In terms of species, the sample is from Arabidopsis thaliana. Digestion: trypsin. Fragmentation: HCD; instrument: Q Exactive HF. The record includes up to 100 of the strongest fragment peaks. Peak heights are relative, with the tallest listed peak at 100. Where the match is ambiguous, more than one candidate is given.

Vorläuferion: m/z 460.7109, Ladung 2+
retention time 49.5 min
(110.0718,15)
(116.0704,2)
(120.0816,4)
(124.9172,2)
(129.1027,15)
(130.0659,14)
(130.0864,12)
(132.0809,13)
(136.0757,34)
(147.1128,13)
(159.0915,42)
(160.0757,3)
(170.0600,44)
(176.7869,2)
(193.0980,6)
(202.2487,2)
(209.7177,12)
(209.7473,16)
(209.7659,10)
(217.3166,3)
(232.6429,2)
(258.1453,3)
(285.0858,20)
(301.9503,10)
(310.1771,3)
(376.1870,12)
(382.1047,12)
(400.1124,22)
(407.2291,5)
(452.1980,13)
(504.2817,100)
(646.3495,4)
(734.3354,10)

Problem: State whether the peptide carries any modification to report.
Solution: None to report.

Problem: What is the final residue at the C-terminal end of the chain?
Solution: Lysine, i.e. K.

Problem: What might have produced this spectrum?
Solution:
1) WDDPPYK, near certain

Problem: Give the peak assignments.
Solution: y4 at 504.28; Imm-W at 159.09; Imm-Y at 136.08; y1-H2O at 129.10; precursor-NH3++ at 452.20; y1 at 147.11; y1-NH3 at 130.09; y6 at 734.34; y3 at 407.23; y2 at 310.18

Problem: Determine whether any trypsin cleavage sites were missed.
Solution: No missed sites.

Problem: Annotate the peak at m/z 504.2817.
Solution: You are looking at y4 at m/z 504.2817, which corresponds to the last 4 residues (PPYK), charge 1+.